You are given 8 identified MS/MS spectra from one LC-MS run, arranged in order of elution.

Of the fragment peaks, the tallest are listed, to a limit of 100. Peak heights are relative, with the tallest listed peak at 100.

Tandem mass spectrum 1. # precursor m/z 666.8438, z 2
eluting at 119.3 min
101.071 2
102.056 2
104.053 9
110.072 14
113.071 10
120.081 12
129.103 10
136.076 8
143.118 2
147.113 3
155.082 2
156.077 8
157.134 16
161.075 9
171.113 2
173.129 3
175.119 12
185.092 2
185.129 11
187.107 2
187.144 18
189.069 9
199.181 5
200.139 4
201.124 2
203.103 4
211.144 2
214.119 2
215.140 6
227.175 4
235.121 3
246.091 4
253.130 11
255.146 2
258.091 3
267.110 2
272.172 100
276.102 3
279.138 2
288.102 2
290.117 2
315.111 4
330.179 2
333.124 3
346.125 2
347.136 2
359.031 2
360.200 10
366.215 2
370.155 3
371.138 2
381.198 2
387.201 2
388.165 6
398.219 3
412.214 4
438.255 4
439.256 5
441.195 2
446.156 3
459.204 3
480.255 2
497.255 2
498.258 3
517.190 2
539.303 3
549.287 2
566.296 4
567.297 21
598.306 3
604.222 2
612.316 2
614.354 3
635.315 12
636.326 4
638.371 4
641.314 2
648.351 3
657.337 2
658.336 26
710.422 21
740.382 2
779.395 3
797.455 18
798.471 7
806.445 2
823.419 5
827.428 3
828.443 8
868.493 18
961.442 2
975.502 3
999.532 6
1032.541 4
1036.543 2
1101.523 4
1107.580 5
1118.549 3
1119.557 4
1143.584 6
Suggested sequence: GGVSGFGIPPASMR
Certainty: good, 90%
Alternatives: none found
Precursor error: +5.6 ppm; Bonds covered: 6 of 13; Taxon: Gallus gallus; Measured neutral mass: 1331.673 Da; Stretches of unproven order: G1-V3, G7-I8, P9-M13
Fragment matches:
y1 +R 175.12
y6 658.34
y8 +GI 828.44
y9 +F 975.50
y10 +G 1032.54
y11 +S 1119.56
b3 +GGV 214.12
y6-NH3 641.31
b8-H2O 657.34
immonium M 104.05
immonium F 120.08

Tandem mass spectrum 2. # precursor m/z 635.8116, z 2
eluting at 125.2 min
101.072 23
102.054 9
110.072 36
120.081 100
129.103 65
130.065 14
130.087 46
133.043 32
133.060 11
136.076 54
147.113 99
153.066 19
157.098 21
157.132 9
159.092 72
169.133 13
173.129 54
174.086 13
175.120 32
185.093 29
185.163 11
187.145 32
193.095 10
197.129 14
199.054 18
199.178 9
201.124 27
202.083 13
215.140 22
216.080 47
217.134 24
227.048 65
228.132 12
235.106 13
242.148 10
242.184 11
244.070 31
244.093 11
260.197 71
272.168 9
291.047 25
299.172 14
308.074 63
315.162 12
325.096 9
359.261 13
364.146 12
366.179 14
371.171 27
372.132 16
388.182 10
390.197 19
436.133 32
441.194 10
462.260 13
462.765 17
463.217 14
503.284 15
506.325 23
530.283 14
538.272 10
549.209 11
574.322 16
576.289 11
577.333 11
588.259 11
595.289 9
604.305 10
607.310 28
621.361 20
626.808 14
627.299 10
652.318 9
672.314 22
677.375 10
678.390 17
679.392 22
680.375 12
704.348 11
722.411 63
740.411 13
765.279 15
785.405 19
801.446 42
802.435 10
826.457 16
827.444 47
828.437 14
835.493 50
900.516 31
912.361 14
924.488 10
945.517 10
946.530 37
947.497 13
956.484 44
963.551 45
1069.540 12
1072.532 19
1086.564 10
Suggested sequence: C(cam)M(ox)QLTDFVLK
Certainty: firm, 99%
Alternatives: none found
Precursor error: -0.9 ppm; Bonds covered: 7 of 9; Taxon: Gallus gallus; Measured neutral mass: 1269.609 Da; Stretches of unproven order: C1-M2, D6-F7
Fragment matches:
y1 +K 147.11
y2 +L 260.20
y5 +DFV 621.36
y6 +T 722.41
y7 +L 835.49
y8 +Q 963.55
b2 +C(cam)M(ox) 308.07
b3 +Q 436.13
b7 912.36
y1-H2O 129.10
y1-NH3 130.09
y8-NH3 946.53
b3-CH4SO 372.13
a1 133.04
p-H2O 2+ 626.81
p-NH3 2+ 627.30
int TDFV 463.22
immonium Q 101.07
immonium F 120.08

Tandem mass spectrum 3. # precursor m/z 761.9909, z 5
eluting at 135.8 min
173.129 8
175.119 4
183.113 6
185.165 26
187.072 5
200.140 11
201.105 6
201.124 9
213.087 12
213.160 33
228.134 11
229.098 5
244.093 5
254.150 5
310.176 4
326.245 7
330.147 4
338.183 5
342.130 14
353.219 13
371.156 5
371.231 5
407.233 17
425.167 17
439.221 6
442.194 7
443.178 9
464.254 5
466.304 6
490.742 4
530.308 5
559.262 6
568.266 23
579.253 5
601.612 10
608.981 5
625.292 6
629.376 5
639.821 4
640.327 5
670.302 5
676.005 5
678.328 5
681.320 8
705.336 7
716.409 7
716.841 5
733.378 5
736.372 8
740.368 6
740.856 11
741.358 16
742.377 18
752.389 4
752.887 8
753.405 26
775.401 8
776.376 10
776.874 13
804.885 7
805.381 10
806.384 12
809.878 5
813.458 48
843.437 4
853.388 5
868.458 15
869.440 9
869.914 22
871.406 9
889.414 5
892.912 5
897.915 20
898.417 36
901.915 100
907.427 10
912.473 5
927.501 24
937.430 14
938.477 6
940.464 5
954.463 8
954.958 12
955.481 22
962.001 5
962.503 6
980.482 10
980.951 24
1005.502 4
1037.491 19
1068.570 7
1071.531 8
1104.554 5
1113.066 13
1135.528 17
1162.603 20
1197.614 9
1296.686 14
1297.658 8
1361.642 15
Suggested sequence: TVHVMQPLHTLTEGHAAVTSNVPDETLNPSVQNIR
Certainty: good, 90%
Alternatives: none found
Precursor error: -0.9 ppm; Bonds covered: 12 of 34; Taxon: Gallus gallus; Measured neutral mass: 3804.918 Da; Stretches of unproven order: T1-V2, V4-A17, T19-N21, P23-L27, Q32-I34
Fragment matches:
y1 +R 175.12
y4 +QNI 530.31
y5 +V 629.38
y6 +S 716.41
y7 +P 813.46
y7 2+ 407.23
y8 +N 927.50
y8 2+ 464.25
b2 +TV 201.12
b3 +H 338.18
b17 2+ 912.47
b18 2+ +V 962.00
b21 2+ +TSN 1113.07
b21 3+ 742.38
b22 2+ +V 1162.60
b22 3+ 775.40
y13-NH3 2+ 733.38
b2-H2O 183.11
b7-NH3 776.38
b21-NH3 2+ 1104.55
a2 173.13
int PDE 342.13
int PDET 443.18
int PDETLN 670.30
b18 2+ iso1 962.50

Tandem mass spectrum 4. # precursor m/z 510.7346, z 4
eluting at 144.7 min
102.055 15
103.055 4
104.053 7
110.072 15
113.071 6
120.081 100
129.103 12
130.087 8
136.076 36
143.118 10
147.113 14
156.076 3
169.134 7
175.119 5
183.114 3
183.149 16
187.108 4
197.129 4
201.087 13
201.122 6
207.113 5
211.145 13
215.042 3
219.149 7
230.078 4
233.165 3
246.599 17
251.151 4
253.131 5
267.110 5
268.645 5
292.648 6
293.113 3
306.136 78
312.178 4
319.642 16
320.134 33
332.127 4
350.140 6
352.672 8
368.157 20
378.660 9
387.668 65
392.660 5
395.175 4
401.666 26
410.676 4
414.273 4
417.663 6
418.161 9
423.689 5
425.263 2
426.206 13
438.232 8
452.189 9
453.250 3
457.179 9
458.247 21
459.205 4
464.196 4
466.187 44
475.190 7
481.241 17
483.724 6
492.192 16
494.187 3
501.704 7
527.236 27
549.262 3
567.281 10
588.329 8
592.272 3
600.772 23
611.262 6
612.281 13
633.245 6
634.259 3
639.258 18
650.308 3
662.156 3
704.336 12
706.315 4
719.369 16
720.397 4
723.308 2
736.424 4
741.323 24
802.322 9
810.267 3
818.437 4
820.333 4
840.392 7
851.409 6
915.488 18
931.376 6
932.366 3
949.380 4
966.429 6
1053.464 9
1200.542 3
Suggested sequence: TEHLMEVFSDFHESGFK
Certainty: firm, 99%
Alternatives: none found
Precursor error: -0.1 ppm; Bonds covered: 12 of 16; Taxon: Gallus gallus; Measured neutral mass: 2038.909 Da; Stretches of unproven order: T1-H3, S14-F16
Fragment matches:
y1 +K 147.11
y4 +SGF 438.23
y5 +E 567.28
y6 +H 704.34
y6 2+ 352.67
y7 +F 851.41
y7 2+ 426.21
y8 +D 966.43
y8 2+ 483.72
y9 +S 1053.46
y9 2+ 527.24
y10 +F 1200.54
y10 2+ 600.77
y11 2+ +V 650.31
b3 +TEH 368.16
b4 +L 481.24
b5 +M 612.28
b6 +E 741.32
b7 +V 840.39
y1-H2O 129.10
y1-NH3 130.09
y5-H2O 549.26
y12-NH3 2+ 706.32
b6-H2O 723.31
immonium E 102.06
immonium M 104.05
immonium H 110.07
immonium F 120.08

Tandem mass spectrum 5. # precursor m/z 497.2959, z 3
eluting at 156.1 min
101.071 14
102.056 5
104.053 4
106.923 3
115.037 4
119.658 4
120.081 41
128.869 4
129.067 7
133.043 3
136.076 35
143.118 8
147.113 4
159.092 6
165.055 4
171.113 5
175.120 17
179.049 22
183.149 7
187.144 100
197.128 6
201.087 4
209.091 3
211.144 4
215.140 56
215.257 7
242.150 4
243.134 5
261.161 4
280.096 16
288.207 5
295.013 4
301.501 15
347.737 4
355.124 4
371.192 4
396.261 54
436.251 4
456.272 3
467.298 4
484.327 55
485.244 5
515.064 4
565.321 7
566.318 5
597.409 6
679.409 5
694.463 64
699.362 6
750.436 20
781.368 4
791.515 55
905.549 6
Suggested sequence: TLIGAENPPLPVLR
Certainty: firm, 99%
Alternatives: none found
Precursor error: -0.4 ppm; Bonds covered: 8 of 13; Taxon: Gallus gallus; Measured neutral mass: 1488.866 Da; Stretches of unproven order: T1-L2, I3-E6, P11-V12
Fragment matches:
y1 +R 175.12
y2 +L 288.21
y4 +PV 484.33
y5 +L 597.41
y6 +P 694.46
y6 2+ 347.74
y7 +P 791.52
y7 2+ 396.26
y8 +N 905.55
b2 +TL 215.14
b7 699.36
y4-NH3 467.30
b2-H2O 197.13
a2 187.14
int GA-CO 101.07
int GA 129.07
int IG-CO 143.12
int IG 171.11
int PL-CO 183.15
int AE 201.09
int PL 211.14
int IGA 242.15
int IGAE 371.19
immonium E 102.06

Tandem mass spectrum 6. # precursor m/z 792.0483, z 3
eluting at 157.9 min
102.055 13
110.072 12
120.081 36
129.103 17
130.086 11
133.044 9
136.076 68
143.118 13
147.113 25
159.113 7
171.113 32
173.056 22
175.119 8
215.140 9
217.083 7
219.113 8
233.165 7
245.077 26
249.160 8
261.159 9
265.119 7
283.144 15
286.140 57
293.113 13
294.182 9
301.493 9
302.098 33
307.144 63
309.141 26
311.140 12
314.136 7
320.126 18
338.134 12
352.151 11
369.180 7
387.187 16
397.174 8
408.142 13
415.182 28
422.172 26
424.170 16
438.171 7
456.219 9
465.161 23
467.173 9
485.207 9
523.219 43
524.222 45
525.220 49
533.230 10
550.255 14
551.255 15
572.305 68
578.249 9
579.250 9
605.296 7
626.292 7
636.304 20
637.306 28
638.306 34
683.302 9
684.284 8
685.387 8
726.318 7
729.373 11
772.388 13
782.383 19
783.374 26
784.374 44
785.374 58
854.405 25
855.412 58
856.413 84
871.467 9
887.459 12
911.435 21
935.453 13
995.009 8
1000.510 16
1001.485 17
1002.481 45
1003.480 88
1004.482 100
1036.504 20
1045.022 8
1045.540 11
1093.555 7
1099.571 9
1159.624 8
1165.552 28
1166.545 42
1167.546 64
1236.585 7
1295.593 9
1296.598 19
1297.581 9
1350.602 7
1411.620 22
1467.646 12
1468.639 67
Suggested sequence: VM(ox)HELGVELNAETYTDYVFK
Certainty: good, 90%
Alternatives: none found
Precursor error: +1.3 ppm; Bonds covered: 11 of 19; Taxon: Gallus gallus; Measured neutral mass: 2373.123 Da; Stretches of unproven order: V1-L5, G6-V7, T15-V18
Fragment matches:
y1 +K 147.11
y2 +F 294.18
y6 772.39
y7 +Y 935.45
y8 +T 1036.50
y9 +E 1165.55
y10 +A 1236.59
y11 +N 1350.60
b5 626.29
b7 +GV 782.38
b8 +E 911.44
b8 2+ 456.22
b11 2+ +LNA 605.30
y1-H2O 129.10
y1-NH3 130.09
a2 219.11
immonium E 102.06
immonium H 110.07
immonium F 120.08
immonium Y 136.08

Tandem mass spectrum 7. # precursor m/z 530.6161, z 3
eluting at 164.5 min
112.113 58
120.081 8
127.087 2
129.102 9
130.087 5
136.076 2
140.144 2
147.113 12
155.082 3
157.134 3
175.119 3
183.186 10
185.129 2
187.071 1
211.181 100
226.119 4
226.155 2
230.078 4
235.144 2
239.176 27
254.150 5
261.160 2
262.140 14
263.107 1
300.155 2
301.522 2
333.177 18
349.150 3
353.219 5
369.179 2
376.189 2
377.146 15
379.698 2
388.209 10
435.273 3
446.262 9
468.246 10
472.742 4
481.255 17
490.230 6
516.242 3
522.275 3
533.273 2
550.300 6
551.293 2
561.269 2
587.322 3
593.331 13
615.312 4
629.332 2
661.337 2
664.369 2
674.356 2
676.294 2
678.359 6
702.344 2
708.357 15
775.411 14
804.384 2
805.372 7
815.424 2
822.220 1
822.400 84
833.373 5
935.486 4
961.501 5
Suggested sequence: GPVYVGELPQDFLR
Certainty: good, 90%
Alternatives: none found
Precursor error: +1.0 ppm; Bonds covered: 9 of 13; Taxon: Gallus gallus; Measured neutral mass: 1588.826 Da; Stretches of unproven order: G1-P2, V5-E7, F12-L13
Fragment matches:
y1 +R 175.12
y3 +FL 435.27
y4 +D 550.30
y5 +Q 678.36
y6 +P 775.41
y6 2+ 388.21
y10 2+ 587.32
b2 +GP 155.08
b3 +V 254.15
b7 702.34
b8 +L 815.42
y4-NH3 533.27
y5-NH3 661.34
y6-NH3 2+ 379.70
a2 127.09
a3 226.16
a7 674.36
immonium F 120.08
immonium Y 136.08

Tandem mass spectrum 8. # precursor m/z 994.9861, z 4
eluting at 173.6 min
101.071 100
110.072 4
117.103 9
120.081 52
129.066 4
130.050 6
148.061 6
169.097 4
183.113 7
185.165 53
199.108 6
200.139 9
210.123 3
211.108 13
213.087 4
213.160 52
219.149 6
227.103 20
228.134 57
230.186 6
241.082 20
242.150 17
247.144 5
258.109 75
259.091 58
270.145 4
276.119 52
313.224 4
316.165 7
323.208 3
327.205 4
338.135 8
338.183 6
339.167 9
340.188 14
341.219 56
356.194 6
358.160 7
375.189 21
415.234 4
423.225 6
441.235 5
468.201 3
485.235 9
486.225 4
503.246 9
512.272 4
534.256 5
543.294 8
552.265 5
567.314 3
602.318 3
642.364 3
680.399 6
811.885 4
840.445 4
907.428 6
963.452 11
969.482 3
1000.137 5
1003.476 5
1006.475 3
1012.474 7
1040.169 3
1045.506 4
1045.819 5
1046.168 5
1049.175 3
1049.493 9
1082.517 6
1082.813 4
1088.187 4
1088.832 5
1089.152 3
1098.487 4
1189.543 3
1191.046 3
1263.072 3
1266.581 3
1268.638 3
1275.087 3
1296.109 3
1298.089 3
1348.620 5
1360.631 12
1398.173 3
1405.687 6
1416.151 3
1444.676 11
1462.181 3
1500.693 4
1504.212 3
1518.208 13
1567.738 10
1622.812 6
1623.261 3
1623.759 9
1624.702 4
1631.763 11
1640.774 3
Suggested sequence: VLQPELTATNIEWIHGC(cam)PPPYHTFEEPAFVQVQE
Certainty: good, 90%
Alternatives: none found
Precursor error: +0.3 ppm; Bonds covered: 9 of 33; Measured neutral mass: 3975.915 Da; Stretches of unproven order: V1-L2, P4-E5, T7-F29
Fragment matches:
y1 +E 148.06
y2 +Q 276.12
y3 +V 375.19
y4 +Q 503.25
y5 +V 602.32
b2 +VL 213.16
b3 +Q 341.22
b5 +PE 567.31
b6 +L 680.40
y1-H2O 130.05
y2-H2O 258.11
y2-NH3 259.09
y3-NH3 358.16
y4-H2O 485.24
y4-NH3 486.23
b3-H2O 323.21
b22-H2O 2+ 1268.64
a2 185.17
a3 313.22
int PA 169.10
int PE-CO 199.11
int NI-CO 200.14
int FV-CO 219.15
int PE 227.10
int NI 228.13
int LQ 242.15
int FV 247.14
int PAF 316.17
int VQV 327.21
int PEL 340.19
int QVQ 356.19
int PAFV 415.23
int PELT 441.24
int IHGC(cam) 468.20
int PELTA 512.27
int PAFVQ 543.29
int PAFVQV 642.36
immonium Q 101.07
immonium H 110.07
immonium F 120.08

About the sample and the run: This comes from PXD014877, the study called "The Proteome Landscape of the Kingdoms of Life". Digestion enzyme: trypsin. How were the spectra acquired? On Q Exactive, using HCD.